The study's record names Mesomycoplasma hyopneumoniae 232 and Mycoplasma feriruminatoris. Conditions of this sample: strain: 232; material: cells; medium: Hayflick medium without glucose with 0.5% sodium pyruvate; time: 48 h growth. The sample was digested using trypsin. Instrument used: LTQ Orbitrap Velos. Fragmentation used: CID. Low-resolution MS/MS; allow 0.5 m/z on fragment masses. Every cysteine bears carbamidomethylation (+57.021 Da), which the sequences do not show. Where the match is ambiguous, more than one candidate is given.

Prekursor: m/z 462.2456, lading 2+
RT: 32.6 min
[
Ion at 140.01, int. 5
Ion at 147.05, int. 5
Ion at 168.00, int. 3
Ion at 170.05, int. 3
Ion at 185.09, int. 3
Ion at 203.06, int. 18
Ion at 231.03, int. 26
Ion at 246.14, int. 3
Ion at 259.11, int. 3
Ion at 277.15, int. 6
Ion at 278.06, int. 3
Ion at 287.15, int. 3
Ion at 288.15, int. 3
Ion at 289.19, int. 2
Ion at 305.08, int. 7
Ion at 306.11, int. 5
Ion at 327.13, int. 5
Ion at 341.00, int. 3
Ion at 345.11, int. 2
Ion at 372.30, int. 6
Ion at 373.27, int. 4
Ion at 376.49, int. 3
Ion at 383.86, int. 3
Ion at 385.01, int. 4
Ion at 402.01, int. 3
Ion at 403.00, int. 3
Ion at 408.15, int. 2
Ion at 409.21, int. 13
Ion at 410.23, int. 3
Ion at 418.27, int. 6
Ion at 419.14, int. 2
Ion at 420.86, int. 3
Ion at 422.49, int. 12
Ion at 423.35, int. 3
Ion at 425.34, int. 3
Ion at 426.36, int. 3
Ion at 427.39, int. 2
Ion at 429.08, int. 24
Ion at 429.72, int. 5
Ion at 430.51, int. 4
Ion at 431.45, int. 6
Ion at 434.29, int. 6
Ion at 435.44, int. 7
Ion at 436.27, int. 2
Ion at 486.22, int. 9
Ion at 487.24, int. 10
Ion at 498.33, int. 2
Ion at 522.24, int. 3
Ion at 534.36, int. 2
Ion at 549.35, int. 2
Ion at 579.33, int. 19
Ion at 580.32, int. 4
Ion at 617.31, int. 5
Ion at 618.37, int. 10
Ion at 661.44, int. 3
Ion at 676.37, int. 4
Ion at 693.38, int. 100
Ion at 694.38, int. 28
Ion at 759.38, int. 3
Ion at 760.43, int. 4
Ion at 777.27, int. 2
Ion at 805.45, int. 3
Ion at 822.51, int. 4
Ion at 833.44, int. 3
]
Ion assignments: y1 = 147.05, y2 = 246.14, y3 = 409.21, y4 = 522.24, y5 = 579.33, y6 = 693.38, y7 = 822.51, b2 = 231.03, b3 = 345.11, b7 = 777.27, y6-NH3 = 676.37, b3-H2O = 327.13, b7-H2O = 759.38, b7-NH3 = 760.43, a2 = 203.06, a5 = 487.24, y3 iso1 = 410.23, y5 iso1 = 580.32, y6 iso1 = 694.38
Proposed peptide: TENGIYVK
ID confidence: 99%
Next best: n/a
Modified residues: none
Formula: C41H66N10O14
Backbone bonds with an ion: 7 of 7
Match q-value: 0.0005
Protein: Peptidyl-tRNA hydrolase (pth, Q601M5)
Position in protein: 41-48
Species: Mesomycoplasma hyopneumoniae
Measured neutral mass: 922.477 Da
Stretches of unproven order: none